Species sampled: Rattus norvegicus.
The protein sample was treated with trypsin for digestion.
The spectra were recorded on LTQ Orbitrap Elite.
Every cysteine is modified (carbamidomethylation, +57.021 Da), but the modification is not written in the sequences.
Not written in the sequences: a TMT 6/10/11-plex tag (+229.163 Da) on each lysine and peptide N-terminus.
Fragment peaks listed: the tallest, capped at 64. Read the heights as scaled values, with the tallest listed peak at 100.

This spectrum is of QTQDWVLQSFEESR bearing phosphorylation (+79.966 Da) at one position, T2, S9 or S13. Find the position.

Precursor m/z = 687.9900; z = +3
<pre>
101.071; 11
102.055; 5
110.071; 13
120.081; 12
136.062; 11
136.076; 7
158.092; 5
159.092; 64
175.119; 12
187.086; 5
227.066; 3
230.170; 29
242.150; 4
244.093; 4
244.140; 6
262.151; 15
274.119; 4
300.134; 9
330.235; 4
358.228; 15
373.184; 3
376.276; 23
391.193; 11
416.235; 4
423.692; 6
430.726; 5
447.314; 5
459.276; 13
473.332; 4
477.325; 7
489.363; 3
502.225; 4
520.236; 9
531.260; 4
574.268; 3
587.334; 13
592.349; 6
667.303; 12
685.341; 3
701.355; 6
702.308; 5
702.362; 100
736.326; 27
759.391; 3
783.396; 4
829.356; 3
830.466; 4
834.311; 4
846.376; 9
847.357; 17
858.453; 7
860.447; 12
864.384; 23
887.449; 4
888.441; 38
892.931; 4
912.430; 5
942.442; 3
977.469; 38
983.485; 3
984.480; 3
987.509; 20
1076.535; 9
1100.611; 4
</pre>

The assignment to S9 agrees with y2 at 262.151, y3 at 391.193 and y5 at 667.303, while the assignment to S13 does not. Localization to S9 is in line with b4 at 702.362, b5 at 888.441 and b6 at 987.509; localization to T2 is not. The modification resides on S9; written in full, QTQDWVLQS(+79.97)FEESR.

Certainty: 0.99
What each peak is:
- b4, 702.362
- W immonium, 159.092
- b5, 888.441
- y8-H3PO4, 977.469
- cleaved tag, 230.170
- y6-H3PO4, 736.326
- y7-H3PO4, 864.384
- b6, 987.509
- y2, 262.151
- b1, 358.228
- b2, 459.276
- b3, 587.334
- y1, 175.119
- y5, 667.303
- F immonium, 120.081
- a5, 860.447
- Q immonium, 101.071
- y3, 391.193
- y4, 520.236
- y9-H3PO4, 1076.535
- y2-H2O, 244.140
- E immonium, 102.055
- y1-NH3, 158.092
- y4-H2O, 502.225
- int(LQ), 242.150
- a1, 330.235
- int(QD), 244.093
- y3-H2O, 373.184
- b4-NH3, 685.341